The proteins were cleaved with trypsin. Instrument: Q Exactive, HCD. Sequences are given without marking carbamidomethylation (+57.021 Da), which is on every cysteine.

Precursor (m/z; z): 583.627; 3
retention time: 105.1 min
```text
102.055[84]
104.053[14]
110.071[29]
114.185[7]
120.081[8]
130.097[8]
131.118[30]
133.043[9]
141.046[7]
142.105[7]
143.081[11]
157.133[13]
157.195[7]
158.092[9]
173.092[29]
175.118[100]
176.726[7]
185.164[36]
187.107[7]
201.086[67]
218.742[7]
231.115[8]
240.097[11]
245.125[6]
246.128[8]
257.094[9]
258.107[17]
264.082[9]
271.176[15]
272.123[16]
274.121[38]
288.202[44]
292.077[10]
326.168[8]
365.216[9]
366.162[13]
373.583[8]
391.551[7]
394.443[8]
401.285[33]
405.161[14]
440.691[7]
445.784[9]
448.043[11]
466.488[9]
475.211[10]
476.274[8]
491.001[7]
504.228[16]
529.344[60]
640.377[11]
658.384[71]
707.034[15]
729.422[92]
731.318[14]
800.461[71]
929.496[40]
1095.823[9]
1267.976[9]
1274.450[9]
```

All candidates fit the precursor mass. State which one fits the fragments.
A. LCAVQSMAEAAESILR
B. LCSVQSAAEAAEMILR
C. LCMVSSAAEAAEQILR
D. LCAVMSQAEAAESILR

The answer is C. Matched b and y ions by option: 4 for A, 4 for B, 12 for C and 4 for D.

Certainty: 99%
Assignments: imm E (102.055) | imm M (104.053) | imm C(cam) (133.043) | int. AA (143.081) | y1-NH3 (158.092) | int. AE-CO (173.092) | y1 (175.118) | int. VS (187.107) | int. AE (201.086) | int. MV (231.115) | int. EQ-H2O (240.097) | a2 (246.128) | int. EQ (258.107) | int. CM-CO (264.082) | y2-NH3 (271.176) | int. AAE (272.123) | b2 (274.121) | y2 (288.202) | int. CM (292.077) | y6++ (365.216) | y3 (401.285) | b3 (405.161) | b4 (504.228) | y4 (529.344) | y5-H2O (640.377) | y5 (658.384) | y6 (729.422) | b7-H2O (731.318) | y7 (800.461) | y8 (929.496)